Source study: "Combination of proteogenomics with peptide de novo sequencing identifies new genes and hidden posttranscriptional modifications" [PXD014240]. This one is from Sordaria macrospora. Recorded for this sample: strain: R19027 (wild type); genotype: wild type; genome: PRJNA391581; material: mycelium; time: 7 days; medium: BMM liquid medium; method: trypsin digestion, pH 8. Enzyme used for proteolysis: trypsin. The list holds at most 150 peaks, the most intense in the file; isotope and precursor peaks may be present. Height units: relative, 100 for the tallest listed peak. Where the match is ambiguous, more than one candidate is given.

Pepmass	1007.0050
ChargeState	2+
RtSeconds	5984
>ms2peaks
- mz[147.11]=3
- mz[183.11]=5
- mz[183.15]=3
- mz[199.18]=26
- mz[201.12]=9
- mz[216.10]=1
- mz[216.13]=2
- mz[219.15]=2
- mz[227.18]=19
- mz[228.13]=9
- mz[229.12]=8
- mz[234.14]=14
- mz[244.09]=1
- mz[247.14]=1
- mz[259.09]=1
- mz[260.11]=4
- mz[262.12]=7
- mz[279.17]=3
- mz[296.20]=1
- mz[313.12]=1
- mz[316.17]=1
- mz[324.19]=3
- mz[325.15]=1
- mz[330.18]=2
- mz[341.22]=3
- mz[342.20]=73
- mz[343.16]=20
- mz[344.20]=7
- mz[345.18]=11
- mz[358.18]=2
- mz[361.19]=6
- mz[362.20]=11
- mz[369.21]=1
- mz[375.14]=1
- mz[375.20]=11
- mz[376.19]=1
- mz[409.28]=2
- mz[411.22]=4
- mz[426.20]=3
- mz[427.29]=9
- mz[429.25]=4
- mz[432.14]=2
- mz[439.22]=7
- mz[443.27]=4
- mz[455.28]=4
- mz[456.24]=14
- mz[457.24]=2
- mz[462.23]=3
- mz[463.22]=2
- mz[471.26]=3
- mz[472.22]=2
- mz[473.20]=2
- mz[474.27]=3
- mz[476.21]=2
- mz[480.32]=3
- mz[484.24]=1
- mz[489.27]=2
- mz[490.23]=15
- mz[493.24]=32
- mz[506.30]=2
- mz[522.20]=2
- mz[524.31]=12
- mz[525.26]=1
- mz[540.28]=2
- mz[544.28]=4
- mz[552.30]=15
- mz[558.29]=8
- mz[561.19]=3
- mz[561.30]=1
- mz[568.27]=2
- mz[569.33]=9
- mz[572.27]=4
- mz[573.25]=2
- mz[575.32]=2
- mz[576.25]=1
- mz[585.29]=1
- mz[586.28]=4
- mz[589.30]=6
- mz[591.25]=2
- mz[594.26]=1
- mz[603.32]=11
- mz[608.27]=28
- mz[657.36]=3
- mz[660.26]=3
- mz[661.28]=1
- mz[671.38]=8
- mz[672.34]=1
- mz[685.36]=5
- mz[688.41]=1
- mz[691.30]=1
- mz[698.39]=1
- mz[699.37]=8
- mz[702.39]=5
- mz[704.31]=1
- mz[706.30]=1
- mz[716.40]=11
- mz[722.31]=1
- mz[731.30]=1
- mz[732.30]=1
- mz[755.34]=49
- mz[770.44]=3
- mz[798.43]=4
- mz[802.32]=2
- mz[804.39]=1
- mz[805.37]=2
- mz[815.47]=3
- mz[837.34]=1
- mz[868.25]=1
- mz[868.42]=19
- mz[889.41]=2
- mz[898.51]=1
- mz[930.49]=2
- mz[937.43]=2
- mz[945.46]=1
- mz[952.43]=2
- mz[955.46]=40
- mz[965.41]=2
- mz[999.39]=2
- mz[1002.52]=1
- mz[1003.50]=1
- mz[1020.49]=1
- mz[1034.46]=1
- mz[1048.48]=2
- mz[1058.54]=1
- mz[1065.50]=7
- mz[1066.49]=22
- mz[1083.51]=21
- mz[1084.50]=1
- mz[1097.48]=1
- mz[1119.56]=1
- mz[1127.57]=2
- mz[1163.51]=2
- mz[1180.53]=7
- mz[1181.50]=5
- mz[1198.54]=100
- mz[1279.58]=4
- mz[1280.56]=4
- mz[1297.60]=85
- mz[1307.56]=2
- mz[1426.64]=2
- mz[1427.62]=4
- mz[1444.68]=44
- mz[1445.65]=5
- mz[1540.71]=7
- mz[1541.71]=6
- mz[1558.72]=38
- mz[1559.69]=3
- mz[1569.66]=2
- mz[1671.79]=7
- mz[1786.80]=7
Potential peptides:
- LLDLNFVDQSIFDMQSK 0.99
Calculated mass: 2011.9925 Da
Mass error: +1.5 ppm
Intensity explained: 78%
Taxon: Sordaria macrospora
Precursor neutral mass: 2011.995 Da
Stretches of unproven order: S16-K17
Annotated peaks:
- 183.11: int. SI-18
- 199.18: a(2)
- 201.12: int. SI
- 216.10: int. QS
- 216.13: y(2)-18
- 219.15: int. FV-28
- 227.18: b(2)
- 228.13: int. LN
- 229.12: int. LD
- 234.14: y(2)
- 244.09: int. DQ
- 247.14: int. FV
- 260.11: int. MQ
- 262.12: int. NF
- 324.19: b(3)-18
- 342.20: b(3)
- 343.16: int. DLN
- 344.20: y(3)-18
- 345.18: y(3)-17
- 361.19: int. NFV
- 362.20: y(3)
- 375.20: int. LNF
- 376.19: int. IFD
- 427.29: a(4)
- 455.28: b(4)
- 456.24: int. LDLN
- 463.22: int. SIFD
- 474.27: int. LNFV
- 476.21: y(4)-17
- 490.23: int. DLNF
- 493.24: y(4)
- 522.20: int. FDMQ
- 552.30: b(5)-17
- 569.33: b(5)
- 608.27: y(5)
- 688.41: a(6)
- 698.39: b(6)-18
- 699.37: b(6)-17
- 716.40: b(6)
- 755.34: y(6)
- 798.43: b(7)-17
- 815.47: b(7)
- 868.42: y(7)
- 930.49: b(8)
- 955.46: y(8)
- 1065.50: y(9)-18
- 1066.49: y(9)-17
- 1083.51: y(9)
- 1127.57: b(10)-18
- 1180.53: y(10)-18
- 1198.54: y(10)
- 1297.60: y(11)
- 1444.68: y(12)
- 1540.71: y(13)-18
- 1541.71: y(13)-18 13C
- 1558.72: y(13)